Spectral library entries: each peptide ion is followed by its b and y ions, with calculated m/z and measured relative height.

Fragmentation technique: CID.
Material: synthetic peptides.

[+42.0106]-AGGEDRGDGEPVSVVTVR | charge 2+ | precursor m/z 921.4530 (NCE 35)
375.235|2 <y(3)>,
474.303|2 <y(4)>,
573.372|2 <y(5)>,
628.269|7 <b(6)>,
660.404|5 <y(6)>,
685.290|2 <b(7)>,
685.873|39 <y(13)²⁺>,
734.339|4 <b(15)²⁺>,
743.386|19 <y(14)²⁺>,
800.317|98 <b(8)>,
836.418|1 <y(16)²⁺>,
856.525|43 <y(8)>,
857.338|14 <b(9)>,
864.929|3 <y(17)²⁺>,
985.568|3 <y(9)>,
986.381|25 <b(10)>,
1042.589|100 <y(10)>,
1157.616|5 <y(11)>,
1182.502|4 <b(12)>,
1214.638|11 <y(12)>,
1269.534|2 <b(13)>,
1368.603|3 <b(14)>,
1467.671|3 <b(15)>,
1568.719|1 <b(16)>,
1667.787|3 <b(17)>

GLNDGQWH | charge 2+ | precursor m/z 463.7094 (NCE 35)
156.077|4 <y(1)>,
171.113|27 <b(2)>,
285.156|11 <b(3)>,
342.156|24 <y(2)>,
378.657|96 <y(6)²⁺>,
400.183|29 <b(4)>,
435.199|9 <y(7)²⁺>,
457.204|2 <b(5)>,
470.215|2 <y(3)>,
527.236|50 <y(4)>,
585.263|8 <b(6)>,
642.263|41 <y(5)>,
756.306|100 <y(6)>,
771.342|3 <b(7)>

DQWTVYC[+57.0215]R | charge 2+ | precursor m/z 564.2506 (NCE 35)
175.119|3 <y(1)>,
244.093|46 <b(2)>,
335.150|15 <y(2)>,
430.172|28 <b(3)>,
442.708|11 <y(6)²⁺>,
498.213|100 <y(3)>,
506.737|3 <y(7)²⁺>,
531.220|21 <b(4)>,
597.281|38 <y(4)>,
630.288|18 <b(5)>,
698.329|81 <y(5)>,
793.352|6 <b(6)>,
884.408|98 <y(6)>,
953.382|6 <b(7)>

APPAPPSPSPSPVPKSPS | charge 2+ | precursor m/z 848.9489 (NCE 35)
266.150|4 <b(3)>,
290.135|3 <y(3)>,
337.187|19 <b(4)>,
418.230|4 <y(4)>,
434.240|4 <b(5)>,
448.248|2 <y(9)²⁺>,
491.764|1 <y(10)²⁺>,
515.282|39 <y(5)>,
531.293|2 <b(6)>,
540.290|3 <y(11)²⁺>,
583.806|4 <y(12)²⁺>,
614.351|4 <y(6)>,
618.325|9 <b(7)>,
632.333|6 <y(13)²⁺>,
680.859|100 <y(14)²⁺>,
704.385|3 <b(15)²⁺>,
711.404|12 <y(7)>,
715.377|22 <b(8)>,
716.378|17 <y(15)²⁺>,
747.901|33 <b(16)²⁺>,
764.904|44 <y(16)²⁺>,
796.428|10 <b(17)²⁺>,
798.436|21 <y(8)>,
802.409|12 <b(9)>,
813.430|43 <y(17)²⁺>,
895.488|8 <y(9)>,
899.462|3 <b(10)>,
982.520|5 <y(10)>,
986.494|16 <b(11)>,
1079.573|14 <y(11)>,
1083.547|6 <b(12)>,
1166.605|6 <y(12)>,
1182.615|84 <b(13)>,
1263.658|7 <y(13)>,
1360.711|66 <y(14)>,
1407.763|10 <b(15)>,
1431.748|4 <y(15)>,
1494.795|3 <b(16)>,
1528.801|18 <y(16)>

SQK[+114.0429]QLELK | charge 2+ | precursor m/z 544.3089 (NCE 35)
216.098|23 <b(2)>,
260.197|46 <y(2)>,
389.239|27 <y(3)>,
436.764|29 <y(6)²⁺>,
458.236|38 <b(3)>,
471.256|1 <b(7)²⁺>,
500.793|7 <y(7)²⁺>,
502.324|31 <y(4)>,
586.294|8 <b(4)>,
630.382|49 <y(5)>,
699.378|16 <b(5)>,
828.421|39 <b(6)>,
872.520|100 <y(6)>,
941.505|28 <b(7)>

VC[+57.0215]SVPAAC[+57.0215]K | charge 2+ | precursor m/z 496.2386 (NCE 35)
260.106|36 <b(2)>,
273.639|4 <y(5)²⁺>,
307.143|3 <y(2)>,
347.138|9 <b(3)>,
378.181|2 <y(3)>,
446.207|15 <b(4)>,
446.704|27 <y(8)²⁺>,
449.218|2 <y(4)>,
546.270|68 <y(5)>,
645.339|13 <y(6)>,
685.334|2 <b(7)>,
732.371|100 <y(7)>,
845.364|2 <b(8)>,
892.402|2 <y(8)>

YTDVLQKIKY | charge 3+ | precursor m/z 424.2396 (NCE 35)
182.081|18 <y(1)>,
265.118|17 <b(2)>,
276.181|1 <y(4)²⁺>,
310.176|5 <y(2)>,
340.211|3 <y(5)²⁺>,
380.145|2 <b(3)>,
396.753|8 <y(6)²⁺>,
424.729|1 <b(7)²⁺>,
446.287|14 <y(7)²⁺>,
503.800|100 <y(8)²⁺>,
545.319|10 <b(9)²⁺>,
551.355|3 <y(4)>,
554.324|89 <y(9)²⁺>,
679.414|3 <y(5)>,
792.498|2 <y(6)>

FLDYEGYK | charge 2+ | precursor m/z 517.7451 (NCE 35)
261.160|23 <b(2)>,
310.176|9 <y(2)>,
376.187|10 <b(3)>,
659.304|13 <y(5)>,
725.314|12 <b(6)>,
774.330|100 <y(6)>,
887.415|6 <y(7)>,
888.377|3 <b(7)>

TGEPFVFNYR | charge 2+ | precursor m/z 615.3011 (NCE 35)
288.119|14 <b(3)>,
338.182|3 <y(2)>,
423.219|1 <y(6)²⁺>,
452.225|7 <y(3)>,
471.745|100 <y(7)²⁺>,
532.240|3 <b(5)>,
536.267|6 <y(8)²⁺>,
599.294|28 <y(4)>,
631.309|11 <b(6)>,
698.362|10 <y(5)>,
778.377|3 <b(7)>,
845.430|4 <y(6)>,
942.483|64 <y(7)>

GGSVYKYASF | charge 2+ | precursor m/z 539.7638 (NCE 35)
166.086|16 <y(1)>,
202.082|5 <b(3)>,
253.118|35 <y(2)>,
301.151|14 <b(4)>,
324.155|4 <y(3)>,
439.226|11 <y(7)²⁺>,
457.224|9 <b(9)²⁺>,
464.214|11 <b(5)>,
482.742|19 <y(8)²⁺>,
487.219|12 <y(4)>,
511.253|7 <y(9)²⁺>,
592.309|7 <b(6)>,
615.314|25 <y(5)>,
755.372|7 <b(7)>,
778.377|100 <y(6)>,
826.409|58 <b(8)>,
877.445|7 <y(7)>,
913.441|63 <b(9)>

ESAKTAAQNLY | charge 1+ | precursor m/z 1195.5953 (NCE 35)
416.214|2 <b(4)>,
517.262|4 <b(5)>,
537.267|2 <y(4)>,
588.299|12 <b(6)>,
608.304|3 <y(5)>,
659.336|11 <b(7)>,
679.341|2 <y(6)>,
780.389|16 <y(7)>,
787.394|20 <b(8)>,
901.437|27 <b(9)>,
908.484|24 <y(8)>,
979.521|64 <y(9)>,
1014.521|100 <b(10)>,
1066.553|13 <y(10)>

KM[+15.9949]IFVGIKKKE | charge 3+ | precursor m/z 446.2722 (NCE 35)
148.060|9 <y(1)>,
195.114|3 <b(3)²⁺>,
266.676|5 <y(4)²⁺>,
276.138|9 <b(2)>,
323.218|7 <y(5)²⁺>,
346.694|4 <b(6)²⁺>,
351.729|12 <y(6)²⁺>,
389.222|14 <b(3)>,
401.263|12 <y(7)²⁺>,
403.236|24 <b(7)²⁺>,
404.250|14 <y(3)>,
467.283|3 <b(8)²⁺>,
474.797|7 <y(8)²⁺>,
531.331|54 <b(9)²⁺>,
532.345|29 <y(4)>,
536.290|12 <b(4)>,
595.378|22 <b(10)²⁺>,
604.857|100 <y(10)²⁺>,
635.359|4 <b(5)>,
645.429|3 <y(5)>,
692.380|9 <b(6)>,
702.451|17 <y(6)>,
801.519|4 <y(7)>,
805.464|4 <b(7)>,
933.559|3 <b(8)>,
948.588|3 <y(8)>

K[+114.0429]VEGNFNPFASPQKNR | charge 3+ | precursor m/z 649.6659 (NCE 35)
289.162|1 <y(2)>,
321.664|3 <b(5)²⁺>,
342.214|14 <b(2)>,
365.204|2 <y(6)²⁺>,
400.722|2 <y(7)²⁺>,
417.257|2 <y(3)>,
452.220|2 <b(7)²⁺>,
471.256|11 <b(3)>,
474.257|5 <y(8)²⁺>,
500.746|4 <b(8)²⁺>,
522.783|22 <y(9)²⁺>,
528.278|3 <b(4)>,
545.315|2 <y(4)>,
574.280|2 <b(9)²⁺>,
579.804|6 <y(10)²⁺>,
609.799|2 <b(10)²⁺>,
642.368|12 <y(5)>,
710.360|4 <y(12)²⁺>,
729.400|12 <y(6)>,
738.871|38 <y(13)²⁺>,
765.870|1 <b(13)²⁺>,
789.389|4 <b(6)>,
800.437|10 <y(7)>,
803.392|100 <y(14)²⁺>,
829.918|2 <b(14)²⁺>,
852.926|11 <y(15)²⁺>,
886.939|3 <b(15)²⁺>,
903.432|7 <b(7)>,
947.506|2 <y(8)>,
1044.558|7 <y(9)>

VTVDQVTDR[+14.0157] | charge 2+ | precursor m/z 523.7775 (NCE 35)
189.135|5 <y(1)>,
201.123|26 <b(2)>,
300.192|2 <b(3)>,
304.162|10 <y(2)>,
316.672|3 <y(5)²⁺>,
405.209|57 <y(3)>,
415.219|19 <b(4)>,
423.719|36 <y(7)²⁺>,
474.243|19 <y(8)²⁺>,
504.278|35 <y(4)>,
543.277|9 <b(5)>,
632.336|27 <y(5)>,
642.346|16 <b(6)>,
743.393|2 <b(7)>,
747.363|77 <y(6)>,
846.432|100 <y(7)>,
858.420|5 <b(8)>,
947.479|7 <y(8)>